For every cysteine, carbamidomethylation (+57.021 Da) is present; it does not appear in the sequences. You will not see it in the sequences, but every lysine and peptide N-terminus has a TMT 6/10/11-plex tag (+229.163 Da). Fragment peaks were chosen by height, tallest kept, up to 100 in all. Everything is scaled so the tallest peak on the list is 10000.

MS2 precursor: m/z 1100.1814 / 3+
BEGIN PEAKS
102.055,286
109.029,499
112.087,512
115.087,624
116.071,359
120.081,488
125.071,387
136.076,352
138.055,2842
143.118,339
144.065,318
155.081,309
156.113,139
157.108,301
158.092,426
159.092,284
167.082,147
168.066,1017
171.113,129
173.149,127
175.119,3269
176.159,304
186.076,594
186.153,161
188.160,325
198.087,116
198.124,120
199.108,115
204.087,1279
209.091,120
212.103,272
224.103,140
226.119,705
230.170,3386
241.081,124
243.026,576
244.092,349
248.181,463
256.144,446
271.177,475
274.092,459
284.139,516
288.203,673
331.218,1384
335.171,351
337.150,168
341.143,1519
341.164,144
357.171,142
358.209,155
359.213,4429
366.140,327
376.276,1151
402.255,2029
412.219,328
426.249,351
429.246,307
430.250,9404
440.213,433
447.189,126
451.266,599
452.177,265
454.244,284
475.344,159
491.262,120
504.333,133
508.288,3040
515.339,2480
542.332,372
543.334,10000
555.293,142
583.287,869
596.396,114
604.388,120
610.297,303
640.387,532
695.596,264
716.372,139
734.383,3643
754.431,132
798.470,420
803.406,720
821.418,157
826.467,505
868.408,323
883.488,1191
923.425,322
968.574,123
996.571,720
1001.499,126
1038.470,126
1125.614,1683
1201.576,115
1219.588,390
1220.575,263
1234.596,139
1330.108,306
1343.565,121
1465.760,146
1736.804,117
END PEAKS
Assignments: y1+ = 175.119 | y2+ = 288.203 | y3+ = 451.266 | y4+ = 508.288 | y6+ = 734.383 | b1+ = 359.213 | b2+ = 430.250 | b3+ = 543.334 | b4+ = 640.387 | b5+ = 826.467 | b6+ = 883.488 | b7+ = 996.571 | b8+ = 1125.614 | b11+ = 1465.760 | y1-H2O+ = 157.108 | y1-NH3+ = 158.092 | y2-NH3+ = 271.177 | y4-NH3+ = 491.262 | y6-H2O+ = 716.372 | y7-H3PO4+ = 803.406 | y10-H3PO4+ = 1219.588 | y10-H3PO4++ = 610.297 | y15-H3PO4++ = 868.408 | y18-H3PO4++ = 1038.470 | a1+ = 331.218 | a2+ = 402.255 | a3+ = 515.339 | a5+ = 798.470 | a7+ = 968.574 | int(GL-CO) = 143.118 | int(GL) = 171.113 | int(PQ-CO) = 198.124 | int(PQ) = 226.119 | int(QD) = 244.092 | int(PW-CO) = 256.144 | int(PW) = 284.139 | int(PQD) = 341.143 | int(PWG) = 341.164 | int(PQDV) = 440.213 | int(PEGY) = 447.189 | int(LPWG) = 454.244 | int(PWGLE) = 583.287 | Imm-E = 102.055 | Imm-R-NH3 = 112.087 | Imm-Y = 136.076 | Imm-W = 159.092 | whole tag = 230.170 | y10-H3PO4+ M+1 = 1220.575
Putative peptide: EALPWGLEPQDVQSSDEMRS(+79.97)PEGYLR 0.90
Monoisotopic mass: 3297.5216 Da | Bonds covered: 14 of 25 | Protein: Zinc finger protein 768 (ZNF768, Q9H5H4) | Residues the ladder does not order: P9-D11, V12-S20, P21-E22

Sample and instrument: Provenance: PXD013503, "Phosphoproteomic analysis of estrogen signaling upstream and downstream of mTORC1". Source species: Homo sapiens. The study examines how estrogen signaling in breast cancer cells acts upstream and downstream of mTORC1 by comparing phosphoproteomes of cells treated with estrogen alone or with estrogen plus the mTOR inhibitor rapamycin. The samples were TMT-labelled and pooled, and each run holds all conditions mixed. Sample details: strain: MCF-7; material: cells; mixed conditions: estrogen; estrogen plus rapamycin. Mass spectrometer: Q Exactive.